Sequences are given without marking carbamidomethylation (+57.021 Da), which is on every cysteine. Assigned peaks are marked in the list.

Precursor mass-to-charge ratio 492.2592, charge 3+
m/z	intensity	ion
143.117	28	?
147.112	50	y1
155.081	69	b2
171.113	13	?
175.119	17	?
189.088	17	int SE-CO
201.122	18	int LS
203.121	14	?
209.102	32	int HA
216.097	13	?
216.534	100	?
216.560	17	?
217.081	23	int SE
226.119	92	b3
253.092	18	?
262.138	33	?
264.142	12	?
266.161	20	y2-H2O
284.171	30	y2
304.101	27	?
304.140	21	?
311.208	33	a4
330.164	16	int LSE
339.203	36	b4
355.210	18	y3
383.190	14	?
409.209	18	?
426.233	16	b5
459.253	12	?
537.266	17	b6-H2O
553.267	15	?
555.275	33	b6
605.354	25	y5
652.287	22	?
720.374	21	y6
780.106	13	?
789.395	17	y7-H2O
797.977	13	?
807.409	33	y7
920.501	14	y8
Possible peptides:
- PGALSELSDLHAHK | 0.99
PTMs: none; Calculated monoisotopic mass: 1473.7576 Da; Precursor error: -1.2 ppm; Cleavages seen: 11 of 13; Specificity: one end was not made by the enzyme

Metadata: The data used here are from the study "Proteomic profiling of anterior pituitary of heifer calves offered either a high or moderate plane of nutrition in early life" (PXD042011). The sample was prepared from Bos taurus. Experimental condition: material: anterior pituitary; treatment: high plane of nutrition; time: 21 weeks of age. The digest was prepared with trypsin. Setup: Q Exactive HF, HCD.